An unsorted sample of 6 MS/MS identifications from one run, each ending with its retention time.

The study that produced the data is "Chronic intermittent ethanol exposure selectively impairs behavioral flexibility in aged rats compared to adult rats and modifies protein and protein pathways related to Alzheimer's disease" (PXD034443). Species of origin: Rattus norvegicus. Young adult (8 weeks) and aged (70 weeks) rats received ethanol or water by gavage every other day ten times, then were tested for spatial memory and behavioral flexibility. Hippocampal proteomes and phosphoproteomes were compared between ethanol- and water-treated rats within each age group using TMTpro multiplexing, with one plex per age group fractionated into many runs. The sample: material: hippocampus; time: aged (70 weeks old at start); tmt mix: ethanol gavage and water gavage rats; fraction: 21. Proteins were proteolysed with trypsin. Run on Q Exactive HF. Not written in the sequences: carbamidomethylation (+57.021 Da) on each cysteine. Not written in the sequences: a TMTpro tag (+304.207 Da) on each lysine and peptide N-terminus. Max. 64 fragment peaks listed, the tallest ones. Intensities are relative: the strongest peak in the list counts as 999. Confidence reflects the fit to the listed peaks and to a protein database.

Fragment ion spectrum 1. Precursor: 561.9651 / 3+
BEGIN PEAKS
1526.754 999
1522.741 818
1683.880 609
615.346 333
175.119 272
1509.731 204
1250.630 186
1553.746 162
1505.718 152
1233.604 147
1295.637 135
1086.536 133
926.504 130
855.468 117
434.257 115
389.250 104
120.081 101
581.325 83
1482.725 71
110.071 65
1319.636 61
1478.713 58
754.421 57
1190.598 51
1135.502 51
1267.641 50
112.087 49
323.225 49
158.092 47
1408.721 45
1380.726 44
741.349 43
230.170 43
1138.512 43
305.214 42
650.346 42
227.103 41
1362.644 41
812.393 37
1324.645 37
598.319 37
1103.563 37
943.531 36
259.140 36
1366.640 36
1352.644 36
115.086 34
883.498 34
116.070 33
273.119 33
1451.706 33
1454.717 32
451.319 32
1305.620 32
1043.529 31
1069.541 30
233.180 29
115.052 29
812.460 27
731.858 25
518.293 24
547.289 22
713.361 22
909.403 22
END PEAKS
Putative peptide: EFCATRPELTR (almost certain, 99%)
Peak identities:
ion	m/z
imm. R-NH3	112.087
imm. F	120.081
y1-NH3	158.092
y1	175.119
y2-NH3	259.140
whole tag	305.214
y3	389.250
b1	434.257
y4	518.293
b2	581.325
y5-NH3	598.319
y5	615.346
a3	713.361
b3	741.349
y6-NH3	754.421
b4	812.393
y7-NH3	855.468
y8-NH3	926.504
y8	943.531
b6	1069.541
y9-NH3	1086.536
y9	1103.563
y10-NH3	1233.604
y10	1250.630
a8	1267.641
b8	1295.637
a9	1380.726
b9	1408.721
prec	1683.880
RT: 39.2 min

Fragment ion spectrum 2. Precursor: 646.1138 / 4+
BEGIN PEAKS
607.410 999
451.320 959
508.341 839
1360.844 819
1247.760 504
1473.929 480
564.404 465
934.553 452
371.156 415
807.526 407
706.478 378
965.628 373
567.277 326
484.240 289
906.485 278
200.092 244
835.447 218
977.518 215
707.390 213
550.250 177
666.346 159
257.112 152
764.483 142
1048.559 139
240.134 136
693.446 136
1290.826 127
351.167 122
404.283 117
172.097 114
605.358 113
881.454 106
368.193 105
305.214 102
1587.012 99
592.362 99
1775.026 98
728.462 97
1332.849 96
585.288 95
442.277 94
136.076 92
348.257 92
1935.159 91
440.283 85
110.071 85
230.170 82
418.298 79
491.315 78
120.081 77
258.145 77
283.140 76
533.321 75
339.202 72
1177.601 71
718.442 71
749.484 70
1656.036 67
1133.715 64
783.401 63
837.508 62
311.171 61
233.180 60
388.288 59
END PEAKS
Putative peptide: VSTDQAAAEQLSLAQAELK (almost certain, 99%)
Peak identities:
ion	m/z
whole tag	305.214
b1	404.283
y1	451.320
b2	491.315
y2	564.404
b3	592.362
y3	693.446
b4	707.390
y4	764.483
b5	835.447
b6	906.485
b7	977.518
b8	1048.559
b9	1177.601
RT: 80.6 min

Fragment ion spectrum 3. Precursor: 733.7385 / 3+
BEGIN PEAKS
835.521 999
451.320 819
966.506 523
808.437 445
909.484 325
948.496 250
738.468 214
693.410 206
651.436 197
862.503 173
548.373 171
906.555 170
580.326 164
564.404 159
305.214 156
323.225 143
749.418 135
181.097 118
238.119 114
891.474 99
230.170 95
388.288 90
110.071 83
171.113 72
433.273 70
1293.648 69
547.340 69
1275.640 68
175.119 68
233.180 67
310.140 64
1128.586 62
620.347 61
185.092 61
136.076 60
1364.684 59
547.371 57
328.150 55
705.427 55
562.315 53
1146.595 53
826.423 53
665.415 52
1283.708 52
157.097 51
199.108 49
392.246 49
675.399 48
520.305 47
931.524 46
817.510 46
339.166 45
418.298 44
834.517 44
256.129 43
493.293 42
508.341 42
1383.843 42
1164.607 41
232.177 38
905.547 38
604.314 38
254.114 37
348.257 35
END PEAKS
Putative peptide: STSIDTGPTEAPSSLK (almost certain, 99%)
Peak identities:
ion	m/z
internal-PS-CO	157.097
internal-PT-CO	171.113
internal-PT-H2O	181.097
internal-PS	185.092
internal-PT	199.108
internal-TGP-H2O	238.119
internal-TGP	256.129
whole tag	305.214
internal-PTE-H2O	310.140
internal-PTE	328.150
b1	392.246
y1	451.320
b2	493.293
b3-H2O	562.315
y2	564.404
b3	580.326
y3	651.436
a4	665.415
b4-H2O	675.399
b4	693.410
y4	738.468
b5	808.437
y5-H2O	817.510
y5	835.521
b6-H2O	891.474
y6	906.555
b6	909.484
b7-H2O	948.496
b7	966.506
b9-H2O	1146.595
b9	1164.607
b10-H2O	1275.640
b10	1293.648
b11	1364.684
RT: 56.0 min

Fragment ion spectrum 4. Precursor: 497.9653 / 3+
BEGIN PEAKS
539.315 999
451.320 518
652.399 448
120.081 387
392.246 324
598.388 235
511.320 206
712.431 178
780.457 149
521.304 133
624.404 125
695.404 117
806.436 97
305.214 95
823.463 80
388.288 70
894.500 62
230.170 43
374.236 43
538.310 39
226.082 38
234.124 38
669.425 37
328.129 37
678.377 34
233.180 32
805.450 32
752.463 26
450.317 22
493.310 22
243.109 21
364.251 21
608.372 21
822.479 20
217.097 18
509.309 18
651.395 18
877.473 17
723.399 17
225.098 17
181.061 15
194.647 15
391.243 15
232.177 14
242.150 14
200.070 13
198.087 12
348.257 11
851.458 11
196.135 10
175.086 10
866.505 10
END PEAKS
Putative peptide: SFLQNFK (almost certain, 99%)
Peak identities:
ion	m/z
imm. F	120.081
internal-LQ	242.150
internal-QN	243.109
whole tag	305.214
a1	364.251
b1	392.246
y1	451.320
a2	511.320
b2-H2O	521.304
b2	539.315
y2	598.388
a3	624.404
b3	652.399
y3-NH3	695.404
y3	712.431
a4	752.463
b4	780.457
y4-H2O	822.479
y4-NH3	823.463
a5	866.505
b5-NH3	877.473
b5	894.500
RT: 72.9 min

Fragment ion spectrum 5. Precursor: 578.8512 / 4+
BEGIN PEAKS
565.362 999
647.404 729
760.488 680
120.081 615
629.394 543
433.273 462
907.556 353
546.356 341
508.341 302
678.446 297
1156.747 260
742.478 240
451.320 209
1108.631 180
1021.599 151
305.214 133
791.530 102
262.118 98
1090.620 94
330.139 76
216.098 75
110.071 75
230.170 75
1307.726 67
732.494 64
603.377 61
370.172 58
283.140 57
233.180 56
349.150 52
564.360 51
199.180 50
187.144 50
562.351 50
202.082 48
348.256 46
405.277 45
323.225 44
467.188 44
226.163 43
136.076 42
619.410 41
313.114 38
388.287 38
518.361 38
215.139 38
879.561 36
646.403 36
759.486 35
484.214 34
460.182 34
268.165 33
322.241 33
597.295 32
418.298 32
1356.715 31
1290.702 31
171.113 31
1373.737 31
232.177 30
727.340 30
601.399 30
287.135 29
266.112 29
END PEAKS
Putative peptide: QLTIFNSQATIIIGGK (almost certain, 99%)
Peak identities:
ion	m/z
imm. F	120.081
internal-IG	171.113
internal-LT-CO	187.144
internal-NS	202.082
internal-LT	215.139
internal-SQ	216.098
y1^2	226.163
internal-FN	262.118
internal-SQA	287.135
whole tag	305.214
internal-NSQ	330.139
internal-FNS	349.150
a1	405.277
b1	433.273
y1	451.320
y2	508.341
a2	518.361
b2	546.356
y3	565.362
a3	619.410
b3-H2O	629.394
y10^2	646.403
b3	647.404
y4	678.446
a4	732.494
b4-H2O	742.478
b4	760.488
y5	791.530
a5	879.561
b5	907.556
b6	1021.599
b7-H2O	1090.620
b7	1108.631
b9-NH3	1290.702
b9	1307.726
RT: 91.8 min

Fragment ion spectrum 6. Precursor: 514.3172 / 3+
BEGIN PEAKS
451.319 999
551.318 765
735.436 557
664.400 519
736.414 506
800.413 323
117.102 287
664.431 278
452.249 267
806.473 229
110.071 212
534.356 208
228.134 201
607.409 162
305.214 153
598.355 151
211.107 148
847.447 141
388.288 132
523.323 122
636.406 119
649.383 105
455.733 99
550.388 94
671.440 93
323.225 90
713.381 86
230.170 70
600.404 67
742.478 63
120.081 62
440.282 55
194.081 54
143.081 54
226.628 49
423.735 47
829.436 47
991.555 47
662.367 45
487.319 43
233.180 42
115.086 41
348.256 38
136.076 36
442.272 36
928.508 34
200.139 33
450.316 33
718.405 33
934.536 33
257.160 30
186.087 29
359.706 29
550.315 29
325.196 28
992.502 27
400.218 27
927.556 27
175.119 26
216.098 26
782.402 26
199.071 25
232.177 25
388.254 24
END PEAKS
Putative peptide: M(+15.99)VLAAAGGVK (almost certain, 99%)
Peak identities:
ion	m/z
internal-AA-CO	115.086
internal-AA	143.081
internal-AGG	186.087
whole tag	305.214
y1	451.319
b1	452.249
b2-CH4SO	487.319
a2	523.323
y2	550.388
b2	551.318
b3-CH4SO	600.404
y3	607.409
a3	636.406
b3	664.400
y4	664.431
b4-CH4SO	671.440
b4	735.436
b5-CH4SO	742.478
b5	806.473
b8-CH4SO	927.556
b7	934.536
b8	991.555
RT: 57.3 min